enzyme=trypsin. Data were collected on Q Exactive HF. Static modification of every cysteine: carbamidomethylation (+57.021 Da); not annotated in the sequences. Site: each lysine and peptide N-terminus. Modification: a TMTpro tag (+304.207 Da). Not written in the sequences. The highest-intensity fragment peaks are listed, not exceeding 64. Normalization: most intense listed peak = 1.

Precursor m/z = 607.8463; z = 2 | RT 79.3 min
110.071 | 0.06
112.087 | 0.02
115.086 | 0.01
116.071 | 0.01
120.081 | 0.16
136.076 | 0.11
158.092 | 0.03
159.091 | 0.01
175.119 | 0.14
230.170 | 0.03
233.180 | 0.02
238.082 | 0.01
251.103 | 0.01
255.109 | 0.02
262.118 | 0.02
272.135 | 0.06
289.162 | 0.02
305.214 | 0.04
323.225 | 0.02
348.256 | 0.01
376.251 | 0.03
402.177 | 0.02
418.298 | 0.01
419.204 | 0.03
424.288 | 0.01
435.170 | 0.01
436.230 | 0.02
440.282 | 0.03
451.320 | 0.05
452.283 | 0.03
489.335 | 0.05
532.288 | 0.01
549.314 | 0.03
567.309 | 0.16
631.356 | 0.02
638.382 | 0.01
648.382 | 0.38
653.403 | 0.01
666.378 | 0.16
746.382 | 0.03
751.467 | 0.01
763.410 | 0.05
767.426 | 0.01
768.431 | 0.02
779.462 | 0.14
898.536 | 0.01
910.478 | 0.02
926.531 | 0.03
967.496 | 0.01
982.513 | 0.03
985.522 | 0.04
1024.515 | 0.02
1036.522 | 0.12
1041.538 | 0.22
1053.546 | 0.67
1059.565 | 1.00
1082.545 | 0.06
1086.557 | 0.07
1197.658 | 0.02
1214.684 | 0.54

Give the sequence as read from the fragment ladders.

The precursor, m/z 607.8463 with charge state 2+, has neutral mass 1213.678 Da.

From a start of water plus a proton (19.018), the y ions read from the C-terminal end:
y1 175.119: +156.101 = R
y2 289.162: +114.043 = N
y3 436.230: +147.068 = F
y4 549.314: +113.084 = L/I
y5 648.382: +99.068 = V
y6 763.410: +115.028 = D
Whole peptide (MH+) minus the last y ion: 451.28 = F with the terminal +304.21

Beginning at a proton (1.007), read the b ions from the N-terminus:
b1 452.283: +451.276 = F with the terminal +304.21
b2 567.309: +115.026 = D
b3 666.378: +99.069 = V
b4 779.462: +113.084 = L/I
b5 926.531: +147.069 = F
The whole peptide (MH+ - H2O) lies 270.14 above the last b ion, matching tentatively N + R, order unknown

The peptide that matches is FDVLFNR, with a calculated mass of 1213.678 Da. The steps do not tell L from I, so the letters chosen there are not shown by the ladders.

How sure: very high, 99%
Fragment ions: [(175.119, "y1 +R"), (289.162, "y2 +N"), (436.230, "y3 +F"), (549.314, "y4 +L"), (648.382, "y5 +V"), (763.410, "y6 +D"), (452.283, "b1 +F"), (567.309, "b2 +D"), (666.378, "b3 +V"), (779.462, "b4 +L"), (926.531, "b5 +F"), (158.092, "y1-NH3"), (272.135, "y2-NH3"), (419.204, "y3-NH3"), (532.288, "y4-NH3"), (631.356, "y5-NH3"), (746.382, "y6-NH3"), (424.288, "a1"), (638.382, "a3"), (751.467, "a4"), (898.536, "a5"), (1214.684, "parent"), (112.087, "immonium R-NH3"), (120.081, "immonium F"), (305.214, "cleaved tag")]